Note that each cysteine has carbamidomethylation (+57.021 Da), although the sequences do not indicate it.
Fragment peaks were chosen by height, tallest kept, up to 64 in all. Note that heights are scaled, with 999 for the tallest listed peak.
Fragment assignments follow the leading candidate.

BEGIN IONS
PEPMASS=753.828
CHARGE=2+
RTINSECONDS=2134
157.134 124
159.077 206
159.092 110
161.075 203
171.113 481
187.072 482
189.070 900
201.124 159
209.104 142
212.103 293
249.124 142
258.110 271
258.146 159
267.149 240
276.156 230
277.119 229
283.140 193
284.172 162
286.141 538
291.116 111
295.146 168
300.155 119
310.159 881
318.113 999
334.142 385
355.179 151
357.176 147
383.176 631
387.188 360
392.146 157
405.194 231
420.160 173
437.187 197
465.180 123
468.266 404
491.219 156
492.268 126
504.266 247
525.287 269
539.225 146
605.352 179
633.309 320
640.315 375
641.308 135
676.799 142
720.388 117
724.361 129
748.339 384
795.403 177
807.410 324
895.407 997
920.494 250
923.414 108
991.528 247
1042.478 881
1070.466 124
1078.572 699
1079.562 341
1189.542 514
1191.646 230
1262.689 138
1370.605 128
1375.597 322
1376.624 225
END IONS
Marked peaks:
- y2 +EK, 276.156
- y3 +E, 405.194
- y4 +V, 504.266
- y5 +E, 633.309
- y6 +D, 748.339
- y7 +F, 895.407
- y8 +F, 1042.478
- y9 +F, 1189.542
- y11 +GE, 1375.597
- b2 +MG, 189.070
- b3 +E, 318.113
- b4 +F, 465.180
- y2-H2O, 258.146
- y3-H2O, 387.188
- a2, 161.075
- a4, 437.187
- int GEF, 334.142
- int FDE, 392.146
ID: MGEFFFDEVEEK, 0.99
PTMs: none
Intensity explained: 40%
Neutral mass: 1505.641 Da
Stretches of unproven order: E11-K12
Apparently also in the isolation window: VADALTNAVAHVDDM[Oxidation]PNALSALSDLHAHK (4+, m/z 753.88): b2 171.113, y2 284.172, b3 286.141, b4 357.176, y4 492.268, y5 605.352, y7 807.410, y8 920.494, y9 991.528, y10 1078.572, y11 1191.646, y12 1262.689

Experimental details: The sample: organism: Plasmodium falciparum; strain: NF54; extract: streptavidin pull-down of biotinylated proteins; method: nanoLC-MS/MS Orbitrap Exploris 480 DDA positive mode. The digest was prepared with trypsin. Dissociation method: HCD.